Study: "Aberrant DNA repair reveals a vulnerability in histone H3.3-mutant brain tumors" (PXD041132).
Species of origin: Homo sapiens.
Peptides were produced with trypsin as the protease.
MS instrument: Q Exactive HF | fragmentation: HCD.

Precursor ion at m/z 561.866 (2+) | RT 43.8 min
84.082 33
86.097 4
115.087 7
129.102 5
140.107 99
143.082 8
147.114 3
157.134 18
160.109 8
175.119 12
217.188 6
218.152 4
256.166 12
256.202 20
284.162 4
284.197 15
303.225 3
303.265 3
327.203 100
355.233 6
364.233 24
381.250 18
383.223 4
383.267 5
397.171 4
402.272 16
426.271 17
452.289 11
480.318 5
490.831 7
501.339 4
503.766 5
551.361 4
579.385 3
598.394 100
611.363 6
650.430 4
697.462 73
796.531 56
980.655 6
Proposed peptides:
1. AAK[+56.0262]VVPVK[+56.0262]AK (0.90)
Modifications: propionylation on K3 and propionylation on K8; Elemental formula: C53H95N13O13; Monoisotopic mass: 1121.7172 Da; Bonds covered: 8 of 9; Taxon: Homo sapiens; Residues whose order the peaks leave open: none
Peak assignments: y1 +K at 147.114 | y2 +A at 218.152 | y3 +K[+56.0262] at 402.272 | y4 +V at 501.339 | y5 +P at 598.394 | y6 +V at 697.462 | y7 +V at 796.531 | y8 +K[+56.0262] at 980.655 | y8(2+) at 490.831 | b2 +AA at 143.082 | b3 +K[+56.0262] at 327.203 | b4 +V at 426.271 | y1-H2O at 129.102 | a2 at 115.087 | int. AK[+56.0262] at 256.166 | int. K[+56.0262]V-CO at 256.202 | int. K[+56.0262]V at 284.197 | int. AK[+56.0262]V at 355.233 | int. PVK[+56.0262] at 381.250 | int. K[+56.0262]VV at 383.267 | int. PVK[+56.0262]A at 452.289 | int. K[+56.0262]VVP at 480.318 | immonium K-NH3 at 84.082